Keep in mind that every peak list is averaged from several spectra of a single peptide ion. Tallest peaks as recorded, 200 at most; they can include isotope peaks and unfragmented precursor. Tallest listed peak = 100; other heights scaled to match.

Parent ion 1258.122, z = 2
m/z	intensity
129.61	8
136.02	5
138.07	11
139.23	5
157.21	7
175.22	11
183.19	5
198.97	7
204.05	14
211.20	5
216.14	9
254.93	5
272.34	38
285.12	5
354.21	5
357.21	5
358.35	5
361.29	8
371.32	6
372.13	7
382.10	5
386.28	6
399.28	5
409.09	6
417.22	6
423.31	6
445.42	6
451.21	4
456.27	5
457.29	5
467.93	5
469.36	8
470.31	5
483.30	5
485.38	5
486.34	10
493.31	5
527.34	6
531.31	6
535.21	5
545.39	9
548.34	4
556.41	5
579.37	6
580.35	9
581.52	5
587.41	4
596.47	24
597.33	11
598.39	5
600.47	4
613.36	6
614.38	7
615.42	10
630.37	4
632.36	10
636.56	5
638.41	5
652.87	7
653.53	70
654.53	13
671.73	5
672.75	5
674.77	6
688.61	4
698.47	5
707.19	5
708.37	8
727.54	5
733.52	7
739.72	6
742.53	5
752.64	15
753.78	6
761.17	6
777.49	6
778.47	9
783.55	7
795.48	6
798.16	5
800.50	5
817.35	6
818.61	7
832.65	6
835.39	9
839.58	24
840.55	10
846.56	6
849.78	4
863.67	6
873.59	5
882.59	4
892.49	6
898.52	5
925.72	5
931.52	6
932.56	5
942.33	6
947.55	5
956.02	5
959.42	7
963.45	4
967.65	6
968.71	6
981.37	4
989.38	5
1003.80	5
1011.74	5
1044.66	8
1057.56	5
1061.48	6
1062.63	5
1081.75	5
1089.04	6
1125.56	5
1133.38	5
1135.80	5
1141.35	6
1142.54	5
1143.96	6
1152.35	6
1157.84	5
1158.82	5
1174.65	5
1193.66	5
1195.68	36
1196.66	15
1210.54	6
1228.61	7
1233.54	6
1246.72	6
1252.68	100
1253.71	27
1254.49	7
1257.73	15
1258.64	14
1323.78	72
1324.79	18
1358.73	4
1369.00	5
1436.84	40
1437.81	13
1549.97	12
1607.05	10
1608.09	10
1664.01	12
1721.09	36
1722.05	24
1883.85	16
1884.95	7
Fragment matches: 175.22 (y1), 272.34 (y2), 371.32 (y3), 596.47 (y5), 653.53 (y6), 752.64 (y7), 839.58 (y8), 967.65 (y9), 1195.68 (y11), 1252.68 (y12), 1323.78 (y13), 1436.84 (y14), 1549.97 (y15), 1607.05 (y16), 1664.01 (y17), 1721.09 (y18), 216.14 (b2), 632.36 (b6), 795.48 (b7), 157.21 (y1-H2O), 486.34 (b5-H2O), 614.38 (b6-H2O), 615.42 (b6-NH3), 777.49 (b7-H2O), 778.47 (b7-NH3), 835.39 (b8-NH3), 892.49 (b9-NH3), 1061.48 (b11-H2O), 1174.65 (b12-H2O), 1246.72 (b13-NH3), 597.33 (y5 isotope), 654.53 (y6 isotope), 753.78 (y7 isotope), 840.55 (y8 isotope), 1196.66 (y11 isotope), 1253.71 (y12 isotope), 1324.79 (y13 isotope), 1437.81 (y14 isotope), 1608.09 (y16 isotope), 1722.05 (y18 isotope)
Proposed sequence: SQSSNQYGGGLLAGPMQSVGPQVPR, 0.99
Mods: none; Chemical formula: C106H171N33O36S; Backbone bonds with an ion: 18 of 24; Order taken from the database: S1-Q2, S3-Q6, P15-M16, P21-Q22

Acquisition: organism=Zea mays. Fragmentation used: HCD. Fragment masses are of low resolution, good to about 0.5 m/z.